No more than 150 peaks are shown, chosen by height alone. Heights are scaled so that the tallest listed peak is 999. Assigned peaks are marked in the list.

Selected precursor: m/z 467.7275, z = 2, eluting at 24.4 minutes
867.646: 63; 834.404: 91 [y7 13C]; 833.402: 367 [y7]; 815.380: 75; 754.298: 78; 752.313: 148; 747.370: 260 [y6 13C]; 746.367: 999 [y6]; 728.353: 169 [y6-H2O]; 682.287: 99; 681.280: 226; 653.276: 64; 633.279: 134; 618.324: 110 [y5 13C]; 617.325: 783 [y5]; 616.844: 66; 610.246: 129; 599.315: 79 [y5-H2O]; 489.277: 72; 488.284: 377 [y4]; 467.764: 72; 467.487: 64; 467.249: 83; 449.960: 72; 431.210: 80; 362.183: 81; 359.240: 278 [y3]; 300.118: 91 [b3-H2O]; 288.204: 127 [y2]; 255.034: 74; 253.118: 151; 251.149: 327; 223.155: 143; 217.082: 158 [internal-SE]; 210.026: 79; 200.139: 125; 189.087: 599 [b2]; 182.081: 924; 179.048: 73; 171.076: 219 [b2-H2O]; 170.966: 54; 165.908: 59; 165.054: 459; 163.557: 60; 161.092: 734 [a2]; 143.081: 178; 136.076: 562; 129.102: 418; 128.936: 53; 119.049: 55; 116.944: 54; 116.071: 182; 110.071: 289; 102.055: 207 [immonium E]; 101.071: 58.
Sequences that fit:
* TSEEEARL	confident
PTMs: none
Formula: C37H63N11O17
Monoisotopic mass: 933.4403 Da
Precursor mass error: +0.1 ppm
Explained intensity: 49%
Source protein: L-lactate dehydrogenase A chain (LDHA, P00338)
Location: 309-316
Taxon: Homo sapiens
Measured neutral mass: 933.440 Da

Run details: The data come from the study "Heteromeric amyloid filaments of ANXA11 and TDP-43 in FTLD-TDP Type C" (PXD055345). The sample was obtained from Homo sapiens. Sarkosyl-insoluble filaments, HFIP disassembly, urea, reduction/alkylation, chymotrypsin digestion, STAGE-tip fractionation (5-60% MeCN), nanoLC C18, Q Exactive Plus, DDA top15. Sample details: material: prefrontal cortex, sarkosyl-insoluble filament extract; clinical group: FTLD-TDP type C; extract: sarkosyl-insoluble, chymotrypsin digest; fraction: 5. enzyme=chymotrypsin. Fragmentation by HCD; spectra measured on Q Exactive Plus.